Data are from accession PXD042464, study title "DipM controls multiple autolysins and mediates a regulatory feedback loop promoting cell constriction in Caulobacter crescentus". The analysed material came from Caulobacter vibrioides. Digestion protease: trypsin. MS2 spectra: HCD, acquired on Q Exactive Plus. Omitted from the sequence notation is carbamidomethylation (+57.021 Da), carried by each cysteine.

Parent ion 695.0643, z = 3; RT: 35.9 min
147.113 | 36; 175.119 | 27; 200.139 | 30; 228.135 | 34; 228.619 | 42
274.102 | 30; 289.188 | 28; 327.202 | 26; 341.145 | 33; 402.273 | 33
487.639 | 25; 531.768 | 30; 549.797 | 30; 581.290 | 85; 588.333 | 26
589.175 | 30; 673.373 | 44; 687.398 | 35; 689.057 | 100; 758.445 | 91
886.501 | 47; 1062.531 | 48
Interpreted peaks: y1 147.113; y2-H2O 200.139; int AVG 228.135; y3 289.188; b3-H2O 341.145; y4 402.273; y6 588.333; y7 687.398; prec-H2O 3+ 689.057; y8 758.445; y9 886.501
ID: QTEIKIAGIDKQAVGEIAAK, fairly high
Molecular formula: C91H159N25O30
Theoretical neutral mass: 2082.1685 Da
Source protein: Large ribosomal subunit protein uL6 (rplF, B8H4E9)
Location: 128-147
Neutral mass: 2082.171 Da
Order not fixed by the main ion series: Q1-K11, G15-E16